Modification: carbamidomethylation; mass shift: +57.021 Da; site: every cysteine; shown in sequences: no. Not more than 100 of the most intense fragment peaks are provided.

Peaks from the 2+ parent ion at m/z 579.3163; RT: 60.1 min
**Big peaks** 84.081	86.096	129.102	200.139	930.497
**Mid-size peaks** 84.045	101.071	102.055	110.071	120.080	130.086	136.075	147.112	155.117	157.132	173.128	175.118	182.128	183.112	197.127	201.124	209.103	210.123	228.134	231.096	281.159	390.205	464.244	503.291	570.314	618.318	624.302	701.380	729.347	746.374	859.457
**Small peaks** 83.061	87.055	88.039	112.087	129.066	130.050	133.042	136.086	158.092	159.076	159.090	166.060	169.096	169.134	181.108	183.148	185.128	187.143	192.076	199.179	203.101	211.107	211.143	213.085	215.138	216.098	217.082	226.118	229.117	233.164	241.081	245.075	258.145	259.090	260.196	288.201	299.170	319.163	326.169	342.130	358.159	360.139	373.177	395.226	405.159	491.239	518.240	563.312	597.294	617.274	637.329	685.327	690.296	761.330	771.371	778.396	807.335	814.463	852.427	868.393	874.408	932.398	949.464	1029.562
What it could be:
1. QVALQDLSQR (confidence 99%)
PTMs: none; Error: -1.7 ppm; Bond coverage: 8 of 9; Observed mass: 1156.618 Da; Stretches of unproven order: S8-Q9
Peaks accounted for:
84.045 Imm-Q-NH3
86.096 Imm-L/I
88.039 Imm-D
101.071 a1
112.087 Imm-R-NH3
157.132 internal AL-CO
158.092 y1-NH3
173.128 internal LS-CO
175.118 y1
183.112 internal LS-H2O
185.128 internal AL
200.139 a2
201.124 internal LS
210.123 b2-H2O
211.107 b2-NH3
216.098 internal SQ
228.134 b2
229.117 internal DL
281.159 b3-H2O
299.170 b3
373.177 y3-NH3
390.205 y3
395.226 b4-NH3
503.291 y4
570.314 parent-H2O++
618.318 y5
637.329 b6-H2O
729.347 y6-NH3
746.374 y6
859.457 y7
930.497 y8
1029.562 y9

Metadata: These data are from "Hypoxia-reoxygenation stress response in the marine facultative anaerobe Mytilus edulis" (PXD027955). Organism of origin: Mytilus edulis. Sample details: material: digestive gland mitochondria; extract: phosphoprotein enrichment; treatment: normoxic control. enzyme=trypsin. The peptides were measured on Q Exactive.